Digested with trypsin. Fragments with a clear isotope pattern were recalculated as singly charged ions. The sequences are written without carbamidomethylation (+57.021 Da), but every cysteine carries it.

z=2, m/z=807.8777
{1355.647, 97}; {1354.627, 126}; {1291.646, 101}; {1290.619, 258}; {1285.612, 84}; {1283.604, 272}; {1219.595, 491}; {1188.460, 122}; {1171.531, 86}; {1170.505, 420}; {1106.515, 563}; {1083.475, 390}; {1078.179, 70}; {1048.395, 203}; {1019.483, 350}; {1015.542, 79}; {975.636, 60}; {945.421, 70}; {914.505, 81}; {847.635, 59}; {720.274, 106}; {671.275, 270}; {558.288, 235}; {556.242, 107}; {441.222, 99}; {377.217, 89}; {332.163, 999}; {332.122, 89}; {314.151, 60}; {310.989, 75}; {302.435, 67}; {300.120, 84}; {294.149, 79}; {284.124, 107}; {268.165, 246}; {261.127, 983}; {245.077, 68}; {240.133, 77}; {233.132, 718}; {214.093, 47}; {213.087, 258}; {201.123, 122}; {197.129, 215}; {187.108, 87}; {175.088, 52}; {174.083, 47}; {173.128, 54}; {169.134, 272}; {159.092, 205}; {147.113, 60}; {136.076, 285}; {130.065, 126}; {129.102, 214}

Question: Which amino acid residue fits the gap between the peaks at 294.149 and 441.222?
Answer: Spacing 147.073 -> phenylalanine (F), residue mass 147.068.

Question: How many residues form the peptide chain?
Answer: Its length is 14 residues.

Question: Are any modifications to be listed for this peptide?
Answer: Yes, modified as follows: oxidation on M1 and oxidation on M13.

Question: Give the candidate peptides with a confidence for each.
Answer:
  M[Oxidation]LALSGQNIDDFM[Oxidation]K: secure, 99%

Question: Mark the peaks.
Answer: 147.113 (y1); 294.149 (y2); 441.222 (y3); 556.242 (y4); 671.275 (y5); 1083.475 (y9); 1170.505 (y10); 1283.604 (y11); 1354.627 (y12); 261.127 (b2); 332.163 (b3); 129.102 (y1-18); 377.217 (y3-64); 1019.483 (y9-64); 1106.515 (y10-64); 1219.595 (y11-64); 197.129 (b2-64); 268.165 (b3-64); 314.151 (b3-18); 233.132 (a2); 173.128 (int LS-28); 201.123 (int LS)

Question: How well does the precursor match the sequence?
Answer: Against the calculated m/z of 807.8787, the error is -1.3 ppm.

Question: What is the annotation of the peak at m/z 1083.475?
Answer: m/z 1083.475 is labelled y9, which refers to the last 9 residues (GQNIDDFMK), charge 1+.